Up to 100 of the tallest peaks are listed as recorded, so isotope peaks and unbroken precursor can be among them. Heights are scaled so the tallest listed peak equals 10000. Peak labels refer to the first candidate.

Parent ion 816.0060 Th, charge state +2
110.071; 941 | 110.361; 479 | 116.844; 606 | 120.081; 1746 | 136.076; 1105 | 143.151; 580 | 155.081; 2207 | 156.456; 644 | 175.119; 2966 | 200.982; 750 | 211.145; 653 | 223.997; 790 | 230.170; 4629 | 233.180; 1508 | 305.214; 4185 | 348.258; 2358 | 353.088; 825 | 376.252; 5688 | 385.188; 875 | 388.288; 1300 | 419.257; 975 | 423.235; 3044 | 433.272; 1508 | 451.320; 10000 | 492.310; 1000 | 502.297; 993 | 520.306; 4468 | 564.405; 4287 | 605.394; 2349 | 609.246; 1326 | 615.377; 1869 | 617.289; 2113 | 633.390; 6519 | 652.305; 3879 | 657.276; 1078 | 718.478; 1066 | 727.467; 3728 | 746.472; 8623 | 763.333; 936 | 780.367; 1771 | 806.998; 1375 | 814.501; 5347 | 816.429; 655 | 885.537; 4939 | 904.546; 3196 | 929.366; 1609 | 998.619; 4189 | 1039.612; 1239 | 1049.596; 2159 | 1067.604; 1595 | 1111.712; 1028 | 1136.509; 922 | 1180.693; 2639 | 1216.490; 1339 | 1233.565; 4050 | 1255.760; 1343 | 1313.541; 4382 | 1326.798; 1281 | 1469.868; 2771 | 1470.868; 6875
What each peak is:
m/z 451.320: y1 +K(tmtpro)
m/z 564.405: y2 +L
m/z 727.467: y3 +Y
m/z 885.537: y5 +AS
m/z 998.619: y6 +L
m/z 1111.712: y7 +I
m/z 1255.760: y9 +GS
m/z 376.252: b1 +(tmtpro)-A
m/z 433.272: b2 +G
m/z 520.306: b3 +S
m/z 633.390: b4 +I
m/z 746.472: b5 +L
m/z 904.546: b7 +AS
m/z 1067.604: b8 +Y
m/z 1180.693: b9 +L
m/z 502.297: b3-18
m/z 615.377: b4-18
m/z 1049.596: b8-18
m/z 348.258: a1
m/z 492.310: a3
m/z 605.394: a4
m/z 718.478: a5
m/z 1039.612: a8
m/z 806.998: parent-18^2
m/z 136.076: imm. Y
m/z 305.214: tag ion
Potential peptides:
- (tmtpro)-AGSILASYLK(tmtpro) - firm, 99%
Modified residues: a TMTpro tag on the N-terminus and a TMTpro tag on K10
Error: +1.4 ppm
Explained intensity: 56%
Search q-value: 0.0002
Species: Mus musculus
Order not fixed by the main ion series: A6-S7

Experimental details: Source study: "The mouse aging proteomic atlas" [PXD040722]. Derived from Mus musculus. Sample conditions: strain: C57BL/6J; genotype: wild type; mixed in run: ages 6, 15, 24 and 30 months. The proteins underwent trypsin digestion. Acquired on Orbitrap Fusion Lumos.